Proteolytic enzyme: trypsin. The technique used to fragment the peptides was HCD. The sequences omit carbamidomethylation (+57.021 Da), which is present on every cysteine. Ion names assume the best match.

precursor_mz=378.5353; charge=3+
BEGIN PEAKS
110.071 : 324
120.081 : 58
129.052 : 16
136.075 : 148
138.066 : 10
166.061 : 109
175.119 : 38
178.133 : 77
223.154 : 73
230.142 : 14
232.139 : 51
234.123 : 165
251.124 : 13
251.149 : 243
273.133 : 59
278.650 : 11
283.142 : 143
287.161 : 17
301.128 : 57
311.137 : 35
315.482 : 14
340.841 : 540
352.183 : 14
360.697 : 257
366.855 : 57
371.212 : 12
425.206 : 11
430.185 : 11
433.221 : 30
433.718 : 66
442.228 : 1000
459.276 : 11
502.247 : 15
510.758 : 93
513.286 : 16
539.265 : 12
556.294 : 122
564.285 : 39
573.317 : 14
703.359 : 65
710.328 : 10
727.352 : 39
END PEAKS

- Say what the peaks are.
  {"110.071": "imm. H", "120.081": "imm. F", "136.075": "imm. Y", "175.119": "y1", "223.154": "a2", "230.142": "y4++", "232.139": "y2", "251.149": "b2", "273.133": "int HY-CO", "278.650": "y5-NH3++", "283.142": "int YF-CO", "287.161": "y5++", "301.128": "int HY", "311.137": "int YF", "340.841": "y8+++", "352.183": "y6-NH3++", "360.697": "y6++", "371.212": "y3-NH3", "433.718": "y7-NH3++", "442.228": "y7++", "459.276": "y4", "502.247": "y8-NH3++", "510.758": "y8++", "556.294": "y5-NH3", "573.317": "y5", "703.359": "y6-NH3"}

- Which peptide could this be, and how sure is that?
  LHYFNARGR
Estimated probability: 99%
Not ruled out: n/a